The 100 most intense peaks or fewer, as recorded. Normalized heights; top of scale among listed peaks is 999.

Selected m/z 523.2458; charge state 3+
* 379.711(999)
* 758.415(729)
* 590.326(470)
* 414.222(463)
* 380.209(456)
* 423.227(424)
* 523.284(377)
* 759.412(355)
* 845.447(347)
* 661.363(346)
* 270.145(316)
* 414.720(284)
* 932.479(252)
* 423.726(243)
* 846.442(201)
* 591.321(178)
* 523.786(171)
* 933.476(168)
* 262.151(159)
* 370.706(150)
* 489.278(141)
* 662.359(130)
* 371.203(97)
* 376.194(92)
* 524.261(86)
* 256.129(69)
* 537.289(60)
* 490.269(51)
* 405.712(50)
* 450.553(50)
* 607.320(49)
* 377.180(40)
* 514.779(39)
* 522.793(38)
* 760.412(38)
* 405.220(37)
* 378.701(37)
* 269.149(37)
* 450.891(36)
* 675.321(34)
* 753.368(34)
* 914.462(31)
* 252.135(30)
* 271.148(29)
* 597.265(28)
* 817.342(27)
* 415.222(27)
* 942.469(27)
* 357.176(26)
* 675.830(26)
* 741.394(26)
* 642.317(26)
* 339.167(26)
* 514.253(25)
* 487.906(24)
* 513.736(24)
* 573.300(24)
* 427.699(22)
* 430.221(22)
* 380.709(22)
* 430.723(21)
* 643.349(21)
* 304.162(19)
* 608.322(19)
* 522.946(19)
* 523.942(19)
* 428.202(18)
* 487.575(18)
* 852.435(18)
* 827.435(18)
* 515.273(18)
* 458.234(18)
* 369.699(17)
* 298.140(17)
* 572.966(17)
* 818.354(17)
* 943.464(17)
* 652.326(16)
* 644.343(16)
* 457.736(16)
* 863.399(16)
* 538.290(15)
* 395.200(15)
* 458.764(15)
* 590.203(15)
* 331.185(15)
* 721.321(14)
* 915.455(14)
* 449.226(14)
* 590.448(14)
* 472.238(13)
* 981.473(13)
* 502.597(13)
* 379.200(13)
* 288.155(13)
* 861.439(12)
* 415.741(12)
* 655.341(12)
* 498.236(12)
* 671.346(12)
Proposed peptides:
  MSPAEAEVTDPQHR - fairly high
Mods: none; Molecular formula: C64H102N20O24S; Calculated mass: 1566.7097 Da; Mass error: +3.8 ppm; Matched intensity: 4%; Source protein: Non-ribosomal peptide synthase/polyketide synthase Ta1 (MXAN_3935, Q1D5F8); Protein positions: 6745-6758; Taxon: Myxococcus xanthus; Order not shown by the fragments: M1-S2, P3-A6, P11-R14
Marked peaks: y4^2+ (269.149), y6^2+ (377.180), y12^3+ (450.553), y12^3+ isotope (450.891), y4 (537.289), y4 isotope (538.290), y5 (652.326), y12^2+ (675.321), y6 (753.368), y7 (852.435), y8 (981.473)
Probably mixed in: LSSPATLNSR [z=2] - y2 (262.151), b3 (288.155), y3 (376.194), y4 (489.278), y5 (590.326), y6 (661.363), y7 (758.415), y8 (845.447), y9 (932.479)

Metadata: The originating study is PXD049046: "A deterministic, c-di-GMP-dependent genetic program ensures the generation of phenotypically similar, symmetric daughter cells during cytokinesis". Sample source (organism): Myxococcus xanthus. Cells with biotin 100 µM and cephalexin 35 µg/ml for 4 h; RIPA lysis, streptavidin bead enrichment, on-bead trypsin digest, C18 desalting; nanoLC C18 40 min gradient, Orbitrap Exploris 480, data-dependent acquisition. Sample conditions: material: cells; treatment: biotin 100 µM and cephalexin 35 µg/ml; time: 4 h; medium: 1% CTT liquid medium; extract: streptavidin enrichment of biotinylated proteins, on-bead tryptic digest. Digestion protease: trypsin. Fragmentation was carried out by HCD, with Orbitrap Exploris 480 as the instrument.